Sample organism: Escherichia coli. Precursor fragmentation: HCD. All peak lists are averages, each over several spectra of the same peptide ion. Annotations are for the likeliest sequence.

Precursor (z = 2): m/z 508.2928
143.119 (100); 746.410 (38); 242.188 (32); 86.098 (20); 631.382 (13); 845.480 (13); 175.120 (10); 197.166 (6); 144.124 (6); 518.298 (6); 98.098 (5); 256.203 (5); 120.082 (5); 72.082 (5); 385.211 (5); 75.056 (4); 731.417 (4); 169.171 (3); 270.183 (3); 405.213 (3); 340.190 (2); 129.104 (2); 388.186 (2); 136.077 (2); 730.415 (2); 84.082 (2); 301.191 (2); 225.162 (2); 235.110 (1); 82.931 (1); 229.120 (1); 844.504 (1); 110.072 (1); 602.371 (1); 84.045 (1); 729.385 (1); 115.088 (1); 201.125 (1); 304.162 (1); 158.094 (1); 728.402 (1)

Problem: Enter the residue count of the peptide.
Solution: 8 amino acid residues.

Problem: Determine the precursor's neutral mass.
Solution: In daltons, 1014.571, from (m/z − 1.00728) × 2.

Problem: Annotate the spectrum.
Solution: 175.120 = y1 +R, 304.162 = y2 +E, 405.213 = y3 +T, 518.298 = y4 +L, 631.382 = y5 +L, 746.410 = y6 +D, 845.480 = y7 +V, 270.183 = b2 +(cam)-IV, 385.211 = b3 +D, 158.094 = y1-NH3, 388.186 = y3-NH3, 728.402 = y6-H2O, 729.385 = y6-NH3, 143.119 = a1, 242.188 = a2, 201.125 = DL-CO internal, 229.120 = DL internal, 72.082 = imm(V), 84.045 = imm(E-H2O), 86.098 = imm(L/I), 144.124 = a1 M+1

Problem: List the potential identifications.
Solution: {"(cam)-IVDLLTER": "very strong"}

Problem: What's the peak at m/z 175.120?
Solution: Assignment for m/z 175.120: y1, i.e. the last residue (R), charge 1+.

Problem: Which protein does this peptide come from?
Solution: Adenylosuccinate synthetase (purA, P0A7D4), residues 20 to 27.

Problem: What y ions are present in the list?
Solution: y1, y2, y3, y4, y5, y6 and y7.

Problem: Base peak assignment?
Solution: The peak at m/z 143.119 is a1: the first residue (I), charge 1+, minus CO.